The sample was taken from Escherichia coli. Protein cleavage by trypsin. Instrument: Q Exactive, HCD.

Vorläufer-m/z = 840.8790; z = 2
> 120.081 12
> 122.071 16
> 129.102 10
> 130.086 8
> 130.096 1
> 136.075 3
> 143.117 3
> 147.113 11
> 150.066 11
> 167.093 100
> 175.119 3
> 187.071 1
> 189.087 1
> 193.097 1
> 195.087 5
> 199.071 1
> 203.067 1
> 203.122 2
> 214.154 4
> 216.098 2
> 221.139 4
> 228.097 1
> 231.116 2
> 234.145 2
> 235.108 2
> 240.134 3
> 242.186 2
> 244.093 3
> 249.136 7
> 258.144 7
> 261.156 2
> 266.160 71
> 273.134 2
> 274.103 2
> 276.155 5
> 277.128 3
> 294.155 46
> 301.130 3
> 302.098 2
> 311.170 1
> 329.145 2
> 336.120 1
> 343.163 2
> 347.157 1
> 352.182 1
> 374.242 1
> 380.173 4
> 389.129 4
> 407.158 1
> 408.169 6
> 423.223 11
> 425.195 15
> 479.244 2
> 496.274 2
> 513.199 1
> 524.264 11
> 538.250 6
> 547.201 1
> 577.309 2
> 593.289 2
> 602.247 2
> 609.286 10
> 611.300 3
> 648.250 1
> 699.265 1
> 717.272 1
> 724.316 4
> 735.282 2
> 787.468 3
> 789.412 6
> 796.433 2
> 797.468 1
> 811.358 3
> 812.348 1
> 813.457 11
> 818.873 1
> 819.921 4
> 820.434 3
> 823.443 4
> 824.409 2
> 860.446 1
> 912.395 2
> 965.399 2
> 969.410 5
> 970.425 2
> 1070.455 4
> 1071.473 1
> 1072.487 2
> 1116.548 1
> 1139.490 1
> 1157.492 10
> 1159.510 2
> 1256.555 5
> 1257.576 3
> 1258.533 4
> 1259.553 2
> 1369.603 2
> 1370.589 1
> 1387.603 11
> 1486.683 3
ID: [Carbamidomethyl]-HVMVSTGTSDADFEK
Estimated confidence: 0.65
Could also be: H[Carbamidomethyl]VMVSTGTSDADFEK [0.20]
Too few site-determining ions to place the modification firmly.
Protein match: GMP reductase (guaC, Q8X984)
Measured neutral mass: 1679.743 Da
Peak assignments under the best match:
m/z 120.081: F immonium
m/z 129.102: y1-H2O
m/z 130.086: y1-NH3
m/z 147.113: y1
m/z 167.093: a1
m/z 187.071: internal-DA
m/z 189.087: internal-ST
m/z 195.087: b1
m/z 203.067: internal-SD
m/z 203.122: internal-VM-CO
m/z 231.116: internal-VM
m/z 258.144: y2-H2O
m/z 266.160: a2
m/z 274.103: internal-SDA
m/z 276.155: y2
m/z 294.155: b2
m/z 302.098: internal-DAD
m/z 347.157: internal-STGT
m/z 389.129: internal-SDAD
m/z 423.223: y3
m/z 425.195: b3
m/z 524.264: b4
m/z 538.250: y4
m/z 593.289: b5-H2O
m/z 609.286: y5
m/z 611.300: b5
m/z 724.316: y6
m/z 912.395: y8
m/z 969.410: y9
m/z 1070.455: y10
m/z 1139.490: y11-H2O
m/z 1157.492: y11
m/z 1256.555: y12
m/z 1258.533: b12
m/z 1369.603: y13-H2O
m/z 1370.589: y13-NH3
m/z 1387.603: y13
m/z 1486.683: y14